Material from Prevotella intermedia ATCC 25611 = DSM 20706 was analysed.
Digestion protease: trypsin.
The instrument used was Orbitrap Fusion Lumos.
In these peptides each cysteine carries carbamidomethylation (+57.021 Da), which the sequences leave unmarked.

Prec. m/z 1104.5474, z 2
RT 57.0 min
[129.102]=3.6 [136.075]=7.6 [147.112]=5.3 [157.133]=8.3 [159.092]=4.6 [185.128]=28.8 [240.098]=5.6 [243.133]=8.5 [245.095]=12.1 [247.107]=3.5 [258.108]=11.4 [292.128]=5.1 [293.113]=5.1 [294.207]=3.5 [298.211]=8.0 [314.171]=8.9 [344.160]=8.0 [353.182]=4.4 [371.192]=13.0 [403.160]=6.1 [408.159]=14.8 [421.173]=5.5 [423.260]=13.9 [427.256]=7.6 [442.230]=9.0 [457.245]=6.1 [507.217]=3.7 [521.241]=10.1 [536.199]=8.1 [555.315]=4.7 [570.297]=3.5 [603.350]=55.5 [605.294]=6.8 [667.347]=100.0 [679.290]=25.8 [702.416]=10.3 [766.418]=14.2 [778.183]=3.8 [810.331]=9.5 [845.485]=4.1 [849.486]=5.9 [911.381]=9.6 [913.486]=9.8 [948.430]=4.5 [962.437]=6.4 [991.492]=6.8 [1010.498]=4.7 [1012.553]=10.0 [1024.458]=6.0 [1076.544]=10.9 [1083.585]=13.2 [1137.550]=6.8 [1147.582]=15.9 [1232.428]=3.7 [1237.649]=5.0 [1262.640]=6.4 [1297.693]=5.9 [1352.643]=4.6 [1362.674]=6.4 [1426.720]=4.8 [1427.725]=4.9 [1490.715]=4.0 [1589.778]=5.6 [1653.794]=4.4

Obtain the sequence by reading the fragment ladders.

A neutral mass of 2207.080 Da follows from the precursor at m/z 1104.5474 with charge 2+.

y-ion ladder, read starting at the C-terminus, from H2O plus a proton (19.018):
y1 147.112: +128.094 = K
y3 423.260: +276.148 = maybe L/I + Y; order not shown
y4 570.297: +147.037 = M(+15.99)
y5 667.347: +97.050 = P
y6 766.418: +99.071 = V
y7 913.486: +147.068 = F
y8 1076.544: +163.058 = Y
y9 1147.582: +71.038 = A
y? 1490.715: +343.133 = unidentified residues
y? 1653.794: +163.079 = Y
End of the y ladder to MH+: 554.29 = unidentified residues

Reading the b ions from the N-terminus, with a proton (1.007) as the start:
b2 185.128: +184.121 = maybe A + L/I; order not shown
b3 298.211: +113.083 = L/I
b4 427.256: +129.045 = E
b5 555.315: +128.059 = Q
b? 962.437: +407.122 = unidentified residues

The complement of y 1490.715 lies 244.06 from b 962.437: maybe D + E; order not shown
The complement of y 1147.582 lies 99.08 from b 962.437: V

What the steps support is (184.121 Da)LEQY(244.06 Da)VAYFVPM[Oxidation](276.148 Da)K; they leave the rest open. L = Leu or Ile.

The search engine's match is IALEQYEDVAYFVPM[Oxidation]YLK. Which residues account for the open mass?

Gap 184.121 -> IA (184.121)
Gap 244.06 -> ED (244.070)
Gap 276.148 -> YL (276.147)
The peptide's calculated mass is 2207.086 Da.

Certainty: 99%
Annotated peaks: y5 = 667.347 | y5-CH4SO = 603.350 | b2 = 185.128 | y9 = 1147.582 | PM[Oxidation]Y internal = 408.159 | y6 = 766.418 | y3 = 423.260 | y9-CH4SO = 1083.585 | LEQ internal = 371.192 | y8 = 1076.544 | y6-CH4SO = 702.416 | PM[Oxidation]YL internal = 521.241 | y8-CH4SO = 1012.553 | y7 = 913.486 | ALEQ internal = 442.230 | ALE internal = 314.171 | a2 = 157.133 | QYED internal = 536.199 | b3 = 298.211 | immonium Y = 136.075 | b4 = 427.256 | b8 = 962.437 | EQY-H2O internal = 403.160 | y7-CH4SO = 849.486 | y13-CH4SO = 1589.778 | EQY internal = 421.173 | y1 = 147.112 | y12-CH4SO M+1 = 1427.725 | y12-CH4SO = 1426.720 | b5 = 555.315 | LEQ-H2O internal = 353.182 | y13 = 1653.794 | y12 = 1490.715 | y1-H2O = 129.102 | y4 = 570.297
Probably mixed in: INGGWTDIDVIITMPSCMGK [z=2] - y6 = 679.290 | y7 = 810.331 | y8 = 911.381 | y9 = 1024.458 | y10 = 1137.550